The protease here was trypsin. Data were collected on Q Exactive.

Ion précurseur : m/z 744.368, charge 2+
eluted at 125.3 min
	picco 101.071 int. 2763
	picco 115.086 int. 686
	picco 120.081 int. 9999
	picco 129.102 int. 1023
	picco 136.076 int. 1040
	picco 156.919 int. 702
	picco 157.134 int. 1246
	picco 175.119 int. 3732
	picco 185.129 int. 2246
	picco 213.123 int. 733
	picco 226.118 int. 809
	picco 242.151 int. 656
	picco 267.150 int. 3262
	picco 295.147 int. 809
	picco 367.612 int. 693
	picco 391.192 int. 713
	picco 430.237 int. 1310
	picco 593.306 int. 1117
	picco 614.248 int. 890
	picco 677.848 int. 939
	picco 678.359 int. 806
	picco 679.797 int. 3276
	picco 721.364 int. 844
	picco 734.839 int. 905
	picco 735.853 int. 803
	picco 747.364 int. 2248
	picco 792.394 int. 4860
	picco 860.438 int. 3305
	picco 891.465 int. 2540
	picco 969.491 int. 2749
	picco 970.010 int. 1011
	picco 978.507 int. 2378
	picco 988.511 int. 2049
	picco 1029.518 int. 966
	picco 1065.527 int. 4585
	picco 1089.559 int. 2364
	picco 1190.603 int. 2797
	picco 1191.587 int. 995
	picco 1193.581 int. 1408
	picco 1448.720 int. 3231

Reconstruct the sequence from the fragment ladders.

The precursor ion at m/z 744.368 carries charge 2+, so its neutral mass is 1486.721 Da.

We read the y series from the C-terminus, starting from water plus a proton (19.018):
y1 175.119: +156.101 = R
y? 593.306: +418.187 = an unread stretch
y? 721.364: +128.058 = Q
y? 792.394: +71.030 = A
y? 891.465: +99.071 = V
y? 978.507: +87.042 = S
y? 1065.527: +87.020 = S
y? 1193.581: +128.054 = Q
Remainder from the last y ion to MH+: 294.15 = a gap consistent with F + F

Sequence with mass gaps: <gap 294.15>QSSVAQ<gap 418.187>R.

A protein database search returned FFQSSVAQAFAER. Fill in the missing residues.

294.15 = FF (calculated 294.137)
418.187 = AFAE (calculated 418.185)
The peptide's calculated mass is 1486.720 Da.

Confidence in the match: 0.99
Marked peaks: 175.119 [y1+], 593.306 [y5+], 721.364 [y6+], 792.394 [y7+], 891.465 [y8+], 978.507 [y9+], 1065.527 [y10+], 1193.581 [y11+], 295.147 [b2+], 267.150 [a2+], 735.853 [prec-NH3++], 101.071 [Q immonium], 120.081 [F immonium]